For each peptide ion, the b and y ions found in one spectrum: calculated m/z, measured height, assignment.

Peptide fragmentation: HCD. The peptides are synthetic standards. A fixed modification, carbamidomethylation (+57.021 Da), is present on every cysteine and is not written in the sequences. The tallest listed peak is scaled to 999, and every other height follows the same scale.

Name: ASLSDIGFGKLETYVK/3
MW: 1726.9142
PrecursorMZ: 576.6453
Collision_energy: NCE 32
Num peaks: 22
147.1128 170 y1
159.0764 200 b2
246.1812 100 y2
409.2445 40 y3
469.2713 40 y8(2+)
510.2922 80 y4
542.8055 100 y9(2+)
571.3162 290 y10(2+)
627.8583 440 y11(2+)
639.3348 70 y5
685.3718 280 y12(2+)
728.8878 999 y13(2+)
752.4189 140 y6
785.4298 420 y14(2+)
791.4116 40 b15(2+)
828.9458 220 y15(2+)
880.5139 40 y7
937.5353 250 y8
1084.6038 100 y9
1141.6252 410 y10
1254.7092 40 y11
1456.7682 20 y13

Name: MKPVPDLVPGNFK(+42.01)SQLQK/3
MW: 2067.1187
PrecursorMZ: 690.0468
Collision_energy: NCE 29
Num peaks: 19
147.1128 110 y1
260.1427 20 b2
275.1714 60 y2
388.2554 60 y3
391.2175 70 b7(2+)
456.2639 20 b4
460.7636 60 y7(2+)
516.3140 60 y4
594.8222 999 y10(2+)
603.3461 330 y5
644.3564 20 y11(2+)
668.3436 100 b6
773.4516 210 y6
781.4277 310 b7
880.4961 310 b8
1034.5629 60 y8
1091.5844 110 y9
1148.6133 40 b11
1188.6372 450 y10

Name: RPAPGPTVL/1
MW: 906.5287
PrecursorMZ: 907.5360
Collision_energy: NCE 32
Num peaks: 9
254.1611 509 b2
325.1983 310 b3
429.2708 130 y4
479.2725 200 b5
583.3450 999 y6
654.3821 270 y7
677.3729 110 b7
751.4349 250 y8
776.4413 370 b8

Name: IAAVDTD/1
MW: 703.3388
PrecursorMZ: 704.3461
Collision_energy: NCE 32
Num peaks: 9
185.1284 460 b2
235.0925 170 y2
256.1656 999 b3
350.1194 70 y3
355.2340 90 b4
449.1878 40 y4
470.2609 70 b5
520.2249 20 y5
571.3086 20 b6

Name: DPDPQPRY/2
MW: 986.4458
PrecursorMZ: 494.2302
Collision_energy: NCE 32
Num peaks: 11
182.0812 270 y1
213.0870 310 b2
328.1139 270 b3
330.6768 280 y5(2+)
338.1823 20 y2
388.1903 30 y6(2+)
435.2350 350 y3
436.7167 90 y7(2+)
563.2936 70 y4
660.3464 999 y5
775.3734 120 y6

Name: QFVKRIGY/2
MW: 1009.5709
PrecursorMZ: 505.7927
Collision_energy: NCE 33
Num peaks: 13
182.0812 749 y1
239.1026 130 y2
276.1343 120 b2
318.6950 100 y5(2+)
352.1867 20 y3
368.2292 160 y6(2+)
375.2027 30 b3
415.2558 320 b7(2+)
441.7634 170 y7(2+)
508.2878 460 y4
636.3828 849 y5
735.4512 999 y6
882.5196 180 y7

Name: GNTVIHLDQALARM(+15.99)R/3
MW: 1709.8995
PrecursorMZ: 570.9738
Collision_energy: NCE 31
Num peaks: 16
172.0717 170 b2
175.1190 60 y1
273.1194 320 b3
372.1878 140 b4
431.2398 190 y7(2+)
485.2718 30 b5
488.7533 90 y8(2+)
545.2953 310 y9(2+)
549.2926 10 y4
613.8248 889 y10(2+)
622.3307 30 b6
670.3668 999 y11(2+)
719.9010 330 y12(2+)
770.4249 200 y13(2+)
850.4418 20 b8
861.4724 30 y7

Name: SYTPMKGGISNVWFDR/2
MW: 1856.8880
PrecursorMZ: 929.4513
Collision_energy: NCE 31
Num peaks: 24
175.1190 110 y1
251.1026 170 b2
352.1503 80 b3
437.2143 50 y3
623.2936 60 y4
639.8331 220 y11(2+)
705.3533 70 y12(2+)
708.3385 10 b6
722.3621 30 y5
753.8798 999 y13(2+)
765.3600 30 b7
804.4036 300 y14(2+)
822.3815 10 b8
836.4050 30 y6
923.4370 170 y7
935.4655 20 b9
1036.5210 50 y8
1093.5425 110 y9
1150.5640 579 y10
1235.6089 10 b12
1278.6589 130 y11
1409.6995 60 y12
1506.7522 230 y13
1683.7836 20 b15

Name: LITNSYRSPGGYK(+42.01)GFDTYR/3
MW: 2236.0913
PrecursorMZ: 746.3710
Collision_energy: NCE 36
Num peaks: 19
175.1190 200 y1
227.1754 180 b2
338.1823 30 y2
439.2299 330 y3
554.2569 30 y4
651.8093 30 y11(2+)
701.3253 50 y5
758.3468 350 y6
773.3759 30 y13(2+)
854.9075 90 y14(2+)
898.4235 250 y15(2+)
928.4523 120 y7
955.4450 350 y16(2+)
1005.9689 999 y17(2+)
1062.5109 150 y18(2+)
1148.5371 40 y9
1205.5586 40 y10
1302.6113 120 y11
1389.6433 90 y12

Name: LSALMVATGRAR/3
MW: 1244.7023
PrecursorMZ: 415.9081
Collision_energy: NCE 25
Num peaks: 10
175.1190 20 y1
201.1234 90 b2
272.1605 30 b3
316.1854 20 y6(2+)
365.7196 70 y7(2+)
431.2398 230 y8(2+)
487.7818 230 y9(2+)
523.3004 759 y10(2+)
566.8164 999 y11(2+)
631.3634 20 y6

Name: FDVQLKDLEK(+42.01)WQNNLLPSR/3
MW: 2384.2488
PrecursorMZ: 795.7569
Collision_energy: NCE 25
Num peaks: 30
175.1190 40 y1
262.1510 30 y2
263.1026 80 b2
359.2037 999 y3
362.1711 40 b3
472.2878 290 y4
490.2296 50 b4
564.3015 50 y9(2+)
585.3719 120 y5
603.3137 70 b5
629.8375 70 b10(2+)
699.4148 110 y6
722.8772 60 b11(2+)
731.4086 30 b6
786.9065 70 b12(2+)
813.4577 280 y7
843.9279 50 b13(2+)
846.4356 20 b7
891.9785 30 y14(2+)
900.9494 70 b14(2+)
941.5163 180 y8
948.5205 30 y15(2+)
957.4915 120 b15(2+)
959.5197 60 b8
1012.5498 10 y16(2+)
1014.0334 40 b16(2+)
1088.5623 70 b9
1127.5956 90 y9
1258.6677 150 b10
1444.7471 50 b11